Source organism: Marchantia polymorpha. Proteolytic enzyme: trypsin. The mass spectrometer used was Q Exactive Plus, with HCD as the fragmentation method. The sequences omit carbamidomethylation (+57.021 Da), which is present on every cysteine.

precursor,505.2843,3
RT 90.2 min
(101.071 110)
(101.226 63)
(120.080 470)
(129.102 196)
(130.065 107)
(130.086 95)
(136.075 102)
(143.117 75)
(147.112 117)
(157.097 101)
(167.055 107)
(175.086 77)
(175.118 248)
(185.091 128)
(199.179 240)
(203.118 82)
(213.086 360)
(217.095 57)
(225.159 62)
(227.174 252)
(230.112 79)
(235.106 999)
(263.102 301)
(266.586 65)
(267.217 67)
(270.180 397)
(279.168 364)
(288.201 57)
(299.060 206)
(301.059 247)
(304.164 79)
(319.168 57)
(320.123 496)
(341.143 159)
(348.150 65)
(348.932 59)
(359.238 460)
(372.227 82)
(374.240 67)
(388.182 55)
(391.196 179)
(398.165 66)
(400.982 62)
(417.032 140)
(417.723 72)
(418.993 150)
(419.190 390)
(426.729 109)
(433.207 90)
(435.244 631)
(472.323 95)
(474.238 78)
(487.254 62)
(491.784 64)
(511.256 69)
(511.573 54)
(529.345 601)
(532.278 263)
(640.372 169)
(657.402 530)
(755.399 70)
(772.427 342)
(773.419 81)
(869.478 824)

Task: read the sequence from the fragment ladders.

The precursor appears at m/z 505.2843 with charge 3+; its neutral mass is 1512.831 Da.

The y ions, taken from the C-terminus, build up from water plus a proton (19.018):
y1 175.118: +156.100 = R
y2 288.201: +113.083 = L/I
y3 359.238: +71.037 = A
y4 472.323: +113.085 = L/I
y5 529.345: +57.022 = G
y6 657.402: +128.057 = Q
y7 772.427: +115.025 = D
y8 869.478: +97.051 = P
From the end of the y ladder to the whole peptide (MH+): 644.36 = a gap, not read here

Series: b; read from: N-terminus; start: a proton (1.007):
b2 263.102: +262.095 = tentatively D + F, or M + M, order unknown
b3 320.123: +57.021 = G
b4 419.190: +99.067 = V
b5 532.278: +113.088 = L/I

Joining the ladders at b 532.278 and y 869.478: 113.09 = L/I

From these steps alone: <gap 262.095>GVLLPDQGLALR. L = Leu or Ile.

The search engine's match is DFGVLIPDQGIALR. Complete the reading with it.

262.095 = DF (calculated 262.095)
Its calculated mass is 1512.830 Da, and the precursor gives 1512.831.

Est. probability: 0.99
Identified fragments:
m/z 175.12: y1
m/z 288.20: y2
m/z 359.24: y3
m/z 472.32: y4
m/z 529.35: y5
m/z 657.40: y6
m/z 772.43: y7
m/z 869.48: y8
m/z 435.24: y8^2+
m/z 491.78: y9^2+
m/z 263.10: b2
m/z 320.12: b3
m/z 419.19: b4
m/z 532.28: b5
m/z 640.37: y6-NH3
m/z 755.40: y7-NH3
m/z 426.73: y8-NH3^2+
m/z 235.11: a2
m/z 391.20: a4
m/z 129.10: int GV-CO
m/z 157.10: int GV
m/z 185.09: int PD-CO
m/z 199.18: int LI-CO
m/z 213.09: int PD
m/z 227.17: int LI
m/z 270.18: int GVL
m/z 304.16: int FGV
m/z 341.14: int PDQ
m/z 398.17: int PDQG
m/z 101.07: imm. Q
m/z 120.08: imm. F